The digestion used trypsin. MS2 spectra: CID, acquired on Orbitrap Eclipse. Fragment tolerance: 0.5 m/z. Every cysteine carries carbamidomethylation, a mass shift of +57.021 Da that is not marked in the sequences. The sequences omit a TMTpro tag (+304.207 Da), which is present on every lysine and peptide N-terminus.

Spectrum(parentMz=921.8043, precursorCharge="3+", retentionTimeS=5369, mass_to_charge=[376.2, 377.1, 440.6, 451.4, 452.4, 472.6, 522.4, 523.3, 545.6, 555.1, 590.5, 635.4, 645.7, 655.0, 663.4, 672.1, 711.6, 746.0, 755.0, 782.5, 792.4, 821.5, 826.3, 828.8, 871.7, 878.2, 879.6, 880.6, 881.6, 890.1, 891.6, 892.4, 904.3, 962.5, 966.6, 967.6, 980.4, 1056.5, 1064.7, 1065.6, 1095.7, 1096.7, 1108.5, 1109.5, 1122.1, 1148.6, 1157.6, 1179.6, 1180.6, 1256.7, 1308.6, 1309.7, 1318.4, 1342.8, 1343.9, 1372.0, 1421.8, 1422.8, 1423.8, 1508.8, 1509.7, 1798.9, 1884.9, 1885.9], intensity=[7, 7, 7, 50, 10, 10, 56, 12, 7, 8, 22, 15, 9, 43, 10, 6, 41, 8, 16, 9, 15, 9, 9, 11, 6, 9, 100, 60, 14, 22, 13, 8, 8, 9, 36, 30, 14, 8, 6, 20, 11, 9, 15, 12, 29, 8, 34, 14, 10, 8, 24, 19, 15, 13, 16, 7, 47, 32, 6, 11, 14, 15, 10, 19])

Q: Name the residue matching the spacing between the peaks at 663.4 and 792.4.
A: The observed gap, 129.0, agrees with the residue mass of glutamate (E), 129.0.

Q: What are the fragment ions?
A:
879.6 → y5
880.6 → y5 M+1
522.4 → y2
451.4 → y1
1421.8 → b11
655.0 → b10^2
711.6 → b11^2
966.6 → y6
1422.8 → b11 M+1
1308.6 → b10
590.5 → b9^2
1309.7 → b10 M+1
755.0 → b12^2
635.4 → y3 or a4
1108.5 → b8
792.4 → b5
980.4 → b7
1179.6 → b9
1342.8 → y9
523.3 → y2 M+1
1109.5 → b8 M+1
828.8 → y12^2
1508.8 → b12
1095.7 → y7
452.4 → y1 M+1
663.4 → b4
1884.9 → y14 or b15
1180.6 → b9 M+1
962.5 → b7-H2O
645.7 → b10-H2O^2
1096.7 → y7 M+1
782.5 → y4
746.0 → b12-H2O^2
892.4 → y13^2
376.2 → b1
672.1 → y9^2

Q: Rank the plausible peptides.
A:
1. ATGEESTQAEISCESPFLAK (99%)

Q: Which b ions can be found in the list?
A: b1, b4, b5, b7, b8, b9, b10, b11 and b12.

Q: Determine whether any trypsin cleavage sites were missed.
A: No.

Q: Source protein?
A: Microtubule-associated protein 2 (MAP2, P11137), residues 774 to 793.